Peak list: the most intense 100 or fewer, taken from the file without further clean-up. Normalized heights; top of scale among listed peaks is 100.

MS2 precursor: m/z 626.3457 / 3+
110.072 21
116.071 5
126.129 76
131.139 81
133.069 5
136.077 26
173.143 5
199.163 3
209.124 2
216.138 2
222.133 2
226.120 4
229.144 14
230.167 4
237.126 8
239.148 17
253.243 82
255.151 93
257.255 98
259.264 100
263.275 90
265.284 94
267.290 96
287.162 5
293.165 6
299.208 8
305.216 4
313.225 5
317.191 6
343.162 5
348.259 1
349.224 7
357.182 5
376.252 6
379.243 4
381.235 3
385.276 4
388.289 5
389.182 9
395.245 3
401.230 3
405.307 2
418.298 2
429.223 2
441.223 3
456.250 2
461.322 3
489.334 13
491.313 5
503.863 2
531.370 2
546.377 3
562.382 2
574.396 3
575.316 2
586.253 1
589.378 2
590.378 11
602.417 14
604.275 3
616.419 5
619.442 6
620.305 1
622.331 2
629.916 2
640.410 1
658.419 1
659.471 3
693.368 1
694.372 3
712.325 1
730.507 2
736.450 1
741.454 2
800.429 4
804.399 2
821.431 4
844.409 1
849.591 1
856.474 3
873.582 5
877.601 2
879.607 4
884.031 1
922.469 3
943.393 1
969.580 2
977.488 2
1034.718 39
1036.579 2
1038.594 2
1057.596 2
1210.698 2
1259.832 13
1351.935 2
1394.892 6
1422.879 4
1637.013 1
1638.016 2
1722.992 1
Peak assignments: reporter ion = 131.139, reporter ion = 126.129, immonium H = 110.072, b3 = 590.378, b2 = 491.313, y8 = 821.431, tag ion = 305.216, b5 = 856.474, y9 = 922.469, a3 = 562.382, y6 = 622.331, b7-H2O = 1038.594, y8-NH3 = 804.399, y7 = 693.368
Match: (+304.21)-SVVHEVTQAFAAASR
Confidence: 90%
Modifications: a TMTpro tag on the N-terminus; Chemical formula: C76[13C]7H134N22[15N]2O25; Backbone bonds with an ion: 7 of 14; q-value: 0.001; Source protein: Required for excision 1-B domain containing (Rex1bd, G3H492); Protein's organism: Cricetulus griseus; Measured neutral mass: 1876.015 Da; Order not shown by the fragments: S1-V2, H4-E5, F10-R15

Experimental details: The origin of the sample is Cricetulus griseus. Sample details: run type: fraction series; strain: CHO-K1 GS; material: cells; extract: tryptic peptides, high pH reversed-phase fraction; fraction: fraction 4. Proteolysis was carried out with trypsin. The peptides were measured on timsTOF Pro.